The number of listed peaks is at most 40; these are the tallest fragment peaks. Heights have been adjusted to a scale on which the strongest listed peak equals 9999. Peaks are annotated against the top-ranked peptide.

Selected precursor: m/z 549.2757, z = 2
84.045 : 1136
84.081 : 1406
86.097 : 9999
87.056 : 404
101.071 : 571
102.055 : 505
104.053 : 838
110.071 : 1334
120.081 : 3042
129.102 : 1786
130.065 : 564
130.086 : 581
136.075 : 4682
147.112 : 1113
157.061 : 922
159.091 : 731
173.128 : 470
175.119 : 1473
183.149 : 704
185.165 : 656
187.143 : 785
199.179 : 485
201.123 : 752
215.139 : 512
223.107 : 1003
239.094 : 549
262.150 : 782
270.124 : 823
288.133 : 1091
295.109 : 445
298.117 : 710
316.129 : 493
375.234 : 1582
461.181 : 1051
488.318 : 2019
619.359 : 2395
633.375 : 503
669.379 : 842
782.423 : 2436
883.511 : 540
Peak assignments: 86.097 = L/I immonium | 136.075 = Y immonium | 782.423 = y6+ | 619.359 = y5+ | 488.318 = y4+ | 375.234 = y3+ | 175.119 = y1+ | 84.045 = E-H2O immonium | 288.133 = a2+ | 461.181 = b3-H2O+ | 104.053 = M immonium | 262.150 = y2+ | 201.123 = int. IS | 159.091 = W immonium | 298.117 = b2-H2O+ | 102.055 = a1+ | 316.129 = b2+ | 173.128 = int. IS-CO | 295.109 = int. YM
Rank 1: EWYMIISR - 99%
Modifications: none; Mass error: -0.6 ppm; Bond coverage: 6 of 7; Source protein: E3 ubiquitin-protein ligase HUWE1 (Huwe1, Q7TMY8); Precursor neutral mass: 1096.537 Da; Residues the ladder does not order: E1-W2

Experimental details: Sample species: Mus musculus. Sample details: material: whole brain; genotype: wild type (Grb2 fl/fl control). Proteolysis was carried out with trypsin. Mass spectrometer: Q Exactive Plus. Fragmentation method: HCD.